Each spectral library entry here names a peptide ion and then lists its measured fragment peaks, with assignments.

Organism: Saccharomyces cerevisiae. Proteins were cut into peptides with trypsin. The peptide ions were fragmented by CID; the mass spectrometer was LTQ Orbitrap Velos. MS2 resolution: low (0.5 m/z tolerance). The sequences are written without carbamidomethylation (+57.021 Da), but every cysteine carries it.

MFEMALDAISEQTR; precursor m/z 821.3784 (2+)
620.43 : 1000 (y5)
919.63 : 474 (y8)
733.51 : 363 (y6)
533.29 : 325 (y4)
909.58 : 262 (b8)
920.58 : 255 (y8 isotope)
1022.66 : 247 (b9)
1032.71 : 222 (y9)
1103.77 : 211 (y10)
621.39 : 203 (y5 isotope)
1033.74 : 169 (y9 isotope)
700.52 : 147
844.68 : 141
408.26 : 134 (b3)
723.41 : 133 (b6)
534.37 : 125 (y4 isotope)
1014.77 : 117
602.44 : 115 (y5-H2O)
734.55 : 111 (y6 isotope)
1004.79 : 108
399.43 : 104
776.65 : 104
787.62 : 97 (y7-NH3)
707.73 : 96
910.55 : 95 (b8 isotope)
1009.40 : 95
610.48 : 95 (b5)
1245.76 : 92
404.37 : 88 (y3)
622.49 : 86
724.46 : 85
592.37 : 84 (b5-H2O)
1023.57 : 82 (b9 isotope)
957.81 : 79
789.93 : 73
1104.77 : 73 (y10 isotope)
1057.40 : 71
891.55 : 70 (b8-H2O)
786.60 : 70 (y7-H2O)
575.48 : 69
838.63 : 69 (b7)
794.88 : 69
775.62 : 68
661.51 : 67
934.34 : 65
405.64 : 64
1013.92 : 64
1417.84 : 64
1109.76 : 63 (b10)
708.59 : 63
932.77 : 63
573.43 : 62
1024.64 : 62
695.42 : 61 (a6)
689.56 : 61
1110.68 : 59
585.43 : 59
788.70 : 59 (y7-NH3 isotope)
409.22 : 59
682.58 : 58
1074.75 : 57
1066.51 : 57
1034.71 : 57
792.65 : 56
902.70 : 56
706.44 : 56
728.64 : 55
459.38 : 55
931.82 : 55
412.43 : 54
782.46 : 54
1072.85 : 54
921.65 : 53
505.45 : 53
848.41 : 53
547.18 : 52
594.31 : 51
915.73 : 51
841.62 : 50
1001.75 : 50
443.40 : 49
1132.93 : 49
536.67 : 49
1234.78 : 49 (y11)
699.25 : 49
599.32 : 48
647.43 : 48
523.33 : 48
1107.44 : 47
574.31 : 47
618.77 : 47
743.86 : 47
709.58 : 46
866.83 : 46
617.50 : 45
1025.45 : 45
1007.77 : 45
1202.02 : 44
1069.77 : 44
564.35 : 44
Certainty: very likely

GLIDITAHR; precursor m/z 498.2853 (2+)
413.29 : 1000 (y7²⁺)
452.24 : 794
463.18 : 629
454.32 : 494
462.27 : 490
712.51 : 454 (y6)
655.55 : 392
377.69 : 388
312.38 : 387 (y2)
438.41 : 380
825.53 : 375 (y7)
423.37 : 361
175.15 : 358 (y1)
432.38 : 356
399.17 : 349 (b4)
468.23 : 328
597.49 : 325 (y5)
241.23 : 321
517.17 : 308
453.31 : 306
455.40 : 287
319.43 : 286
754.73 : 284
409.36 : 283
370.27 : 272
349.13 : 261
654.53 : 252
318.69 : 250
383.39 : 249 (y3)
216.25 : 242
441.55 : 238
793.44 : 235
392.69 : 231
327.88 : 230
243.24 : 228
713.53 : 225 (y6 isotope)
445.23 : 223
446.13 : 215
320.45 : 209
400.08 : 206
467.41 : 204
471.69 : 201
434.35 : 198
410.31 : 197
366.35 : 195
439.34 : 194
442.43 : 193
259.28 : 192
683.62 : 190
466.66 : 187
356.44 : 184
518.24 : 183
589.36 : 183
470.49 : 180
711.50 : 179
407.11 : 175
451.21 : 172
295.31 : 169
427.42 : 168
300.33 : 168
415.42 : 167
365.39 : 164
412.18 : 163
266.25 : 162 (b3-H2O)
351.48 : 161
456.43 : 160
249.17 : 156
284.43 : 156 (b3)
606.30 : 155
457.12 : 153
553.56 : 150
217.02 : 142
211.24 : 142
238.09 : 141
381.26 : 141 (b4-H2O)
371.40 : 141
674.39 : 140
361.29 : 139
413.91 : 137
304.76 : 136
385.33 : 136
396.26 : 135
437.50 : 135
384.36 : 134
201.11 : 133
500.42 : 133
340.35 : 132
406.28 : 130
185.23 : 129
364.20 : 129
662.49 : 129
369.19 : 128
180.07 : 128
435.31 : 128
668.56 : 127
420.41 : 127
328.67 : 127
652.74 : 127
672.38 : 127
395.24 : 126
Certainty: very likely

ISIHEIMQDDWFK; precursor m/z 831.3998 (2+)
675.12 : 1000 (y10²⁺)
1082.65 : 652 (y8)
969.50 : 600 (y7)
1211.70 : 463 (y9)
693.56 : 420 (b6)
580.36 : 392 (b5)
1212.62 : 354 (y9 isotope)
480.26 : 323 (y3)
1182.80 : 304 (b10)
595.48 : 287 (y4)
710.42 : 287 (y5)
791.17 : 257
766.69 : 225
731.31 : 212
1083.74 : 198 (y8 isotope)
970.59 : 197 (y7 isotope)
451.41 : 183 (b4)
423.38 : 170 (a4)
1183.66 : 168 (b10 isotope)
796.11 : 153
952.66 : 147 (b8)
711.65 : 144
1067.71 : 136 (b9)
854.64 : 129
467.45 : 127
798.77 : 122
552.38 : 120 (a5)
401.24 : 120
430.29 : 113
562.36 : 112 (b5-H2O)
758.42 : 110
581.37 : 104 (b5 isotope)
676.31 : 101
294.32 : 101 (y2)
802.57 : 99
804.77 : 95
774.97 : 94 (y12²⁺)
732.20 : 90
488.07 : 89
1194.70 : 87 (y9-NH3)
1368.70 : 80 (b11)
1348.74 : 80 (y10)
534.55 : 80
840.33 : 79
803.54 : 79
1084.70 : 78
757.48 : 76
694.53 : 76 (b6 isotope)
362.29 : 75
759.40 : 75
729.97 : 75
519.42 : 75
665.58 : 74 (a6)
1261.71 : 72
726.24 : 72
666.71 : 71
602.34 : 70
884.17 : 69
478.38 : 69
867.50 : 66
462.35 : 66 (y3-H2O)
667.48 : 65
755.55 : 65
778.99 : 64
596.41 : 64 (y4 isotope)
982.77 : 63
608.62 : 62
302.30 : 61
892.82 : 61
971.72 : 60
671.16 : 59
482.34 : 59
388.44 : 58
869.52 : 58
267.27 : 58
1349.83 : 58 (y10 isotope)
685.47 : 58
592.01 : 58
657.44 : 57
1069.76 : 57
344.42 : 57
1030.00 : 57
855.77 : 56
629.00 : 56
490.36 : 56
764.87 : 55
692.58 : 55
690.06 : 55
681.86 : 53
1101.03 : 53
1070.70 : 53
555.63 : 53
838.54 : 52 (y6)
345.32 : 52
1087.07 : 52
619.74 : 51
1340.97 : 51
672.21 : 51
276.28 : 51 (y2-H2O)
797.24 : 51
Certainty: near certain

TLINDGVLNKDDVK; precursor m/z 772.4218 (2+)
987.71 : 1000 (y9)
831.60 : 602 (y7)
1298.76 : 497 (b12)
665.65 : 482 (y12²⁺)
988.70 : 462 (y9 isotope)
718.45 : 430 (y6)
1216.68 : 335 (y11)
1217.79 : 307 (y11 isotope)
742.39 : 306
1102.77 : 302 (y10)
1183.78 : 290 (b11)
1329.86 : 261 (y12)
608.95 : 258 (y11²⁺)
832.65 : 244 (y7 isotope)
246.22 : 239 (y2)
476.38 : 218 (y4)
741.43 : 204
1085.74 : 203
676.05 : 201
1299.82 : 197 (b12 isotope)
971.68 : 193
1397.85 : 179 (b13)
343.34 : 177 (y3-H2O)
557.35 : 174 (b5)
685.58 : 171
969.70 : 163 (y9-H2O)
657.10 : 156
604.47 : 149 (y5)
558.47 : 147
625.56 : 145
639.37 : 143
626.52 : 140
967.70 : 138
745.13 : 136
659.71 : 132
819.67 : 130
1198.80 : 127
551.88 : 127 (y10²⁺)
383.39 : 126
968.75 : 126
361.42 : 125 (y3)
740.50 : 125
713.59 : 124 (b7)
586.41 : 123 (a6 or y5-H2O)
658.37 : 122
456.45 : 121
640.14 : 119
1067.77 : 117
600.68 : 116
930.72 : 115 (y8)
696.54 : 114 (b7-NH3)
641.41 : 114
684.73 : 113
473.33 : 109
1084.64 : 109 (y10-H2O)
701.58 : 108
736.48 : 108
900.62 : 106
496.39 : 104
596.42 : 103 (b6-H2O)
650.02 : 103
621.55 : 100
228.19 : 100
661.18 : 98
510.46 : 96
733.66 : 96
695.23 : 96
719.57 : 94 (y6 isotope)
1199.71 : 94
634.03 : 93
1034.85 : 92
1163.56 : 88
681.34 : 86
534.25 : 86
512.32 : 84
729.65 : 83
652.50 : 82
700.65 : 82
738.99 : 82
970.71 : 81 (y9-H2O isotope)
1036.58 : 81
972.66 : 81
903.77 : 78
494.39 : 78 (y9²⁺)
885.59 : 77
863.62 : 76
1313.84 : 76
638.71 : 75
498.42 : 74
672.79 : 74
692.40 : 73
283.32 : 73
569.45 : 73
803.88 : 72
1016.65 : 72
857.73 : 72
793.22 : 71
1105.63 : 70
868.59 : 70
936.71 : 70
Certainty: near certain